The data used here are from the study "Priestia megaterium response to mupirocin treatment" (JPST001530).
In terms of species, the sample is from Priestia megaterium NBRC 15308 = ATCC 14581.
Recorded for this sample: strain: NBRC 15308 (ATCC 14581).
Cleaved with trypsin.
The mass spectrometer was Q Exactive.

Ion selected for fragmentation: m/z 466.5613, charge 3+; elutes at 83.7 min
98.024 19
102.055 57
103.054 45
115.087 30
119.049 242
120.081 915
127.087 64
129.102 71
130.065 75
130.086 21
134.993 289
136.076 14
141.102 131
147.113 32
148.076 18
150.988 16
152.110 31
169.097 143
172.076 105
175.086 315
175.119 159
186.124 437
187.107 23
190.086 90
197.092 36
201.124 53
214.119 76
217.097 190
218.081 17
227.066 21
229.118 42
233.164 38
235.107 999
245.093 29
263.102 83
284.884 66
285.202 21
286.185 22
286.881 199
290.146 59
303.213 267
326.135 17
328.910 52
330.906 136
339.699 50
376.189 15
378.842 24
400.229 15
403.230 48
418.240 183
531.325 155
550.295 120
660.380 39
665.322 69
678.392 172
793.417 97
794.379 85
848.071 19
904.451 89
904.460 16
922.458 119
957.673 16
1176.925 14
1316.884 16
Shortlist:
1. DFNVEDFIDRK 0.99
Intensity explained: 57% | Cleavages seen: 8 of 10 | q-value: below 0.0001 | Protein match: 3-oxoacyl-[acyl-carrier-protein] synthase 2 (fabF, A0A0B6AMI2) | Residues: 56-66 | Order not fixed by the main ion series: D1-F2, N3-V4
Labelled peaks:
a2: 235.107
imm F: 120.081
internal NV-CO: 186.124
y2: 303.213
y3: 418.240
y5: 678.392
y4: 531.325
y7: 922.458
y6: 793.417
y7-H2O: 904.451
b2: 263.102
internal NV: 214.119
y1-H2O: 129.102
imm E: 102.055
internal VE-CO: 201.124
y5 2+: 339.699
internal VE: 229.118
y5-H2O: 660.380
y1: 147.113
y2 2+: 152.110
b2-H2O: 245.093
y2-NH3: 286.185
y1-NH3: 130.086
y2-H2O: 285.202
y3-H2O: 400.229
internal DFI: 376.189